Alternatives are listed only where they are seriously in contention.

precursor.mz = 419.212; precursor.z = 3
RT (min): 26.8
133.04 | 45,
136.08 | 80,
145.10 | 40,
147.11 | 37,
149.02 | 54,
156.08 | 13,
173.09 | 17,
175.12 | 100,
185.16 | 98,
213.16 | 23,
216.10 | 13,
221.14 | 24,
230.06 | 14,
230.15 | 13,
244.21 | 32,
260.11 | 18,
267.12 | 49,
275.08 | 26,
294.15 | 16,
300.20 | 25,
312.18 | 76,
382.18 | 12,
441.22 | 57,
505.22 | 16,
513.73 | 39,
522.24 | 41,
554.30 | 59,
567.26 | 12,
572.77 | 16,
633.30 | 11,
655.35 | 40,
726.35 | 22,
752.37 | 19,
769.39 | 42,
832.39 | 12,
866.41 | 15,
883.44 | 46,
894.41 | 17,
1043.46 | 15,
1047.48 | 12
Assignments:
y(1)	175.12
y(2)	312.18
y(3)	441.22
y(4)	554.30
y(5)	655.35
y(6)	769.39
y(7)	883.44
y(8)	1043.46
y(8)^2	522.24
b(2)	213.16
y(6)-NH3	752.37
y(7)-NH3	866.41
y(8)-NH3^2	513.73
a(2)	185.16
int(NT)	216.10
int(VC[Carbamidomethyl])	260.11
int(C[Carbamidomethyl]N)	275.08
imm C(cam)	133.04
What it could be:
  IVC[Carbamidomethyl]NNTLEHR | almost certain
Modified residues: carbamidomethylation on C3
Molecular formula: C51H86N18O17S
Bond coverage: 8 of 9
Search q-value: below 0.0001
Protein: Vacuolar ATP synthase subunit E, putative (EHI_182550, C4LV36)
Residues: 182-191
Precursor neutral mass: 1254.614 Da

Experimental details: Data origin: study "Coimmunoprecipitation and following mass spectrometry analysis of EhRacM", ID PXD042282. In terms of species, the sample is from Entamoeba histolytica HM-1:IMSS. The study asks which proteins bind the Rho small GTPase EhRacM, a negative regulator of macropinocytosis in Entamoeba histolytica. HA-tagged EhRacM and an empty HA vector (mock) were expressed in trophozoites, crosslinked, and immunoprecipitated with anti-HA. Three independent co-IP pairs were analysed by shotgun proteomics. The sample: strain: HM-1:IMSS; material: trophozoites; genotype: HA-EhRacM overexpression; treatment: DSP crosslinking; medium: BIS medium; extract: anti-HA co-immunoprecipitation eluate. The proteins were cleaved with trypsin. MS used: Orbitrap Fusion Lumos.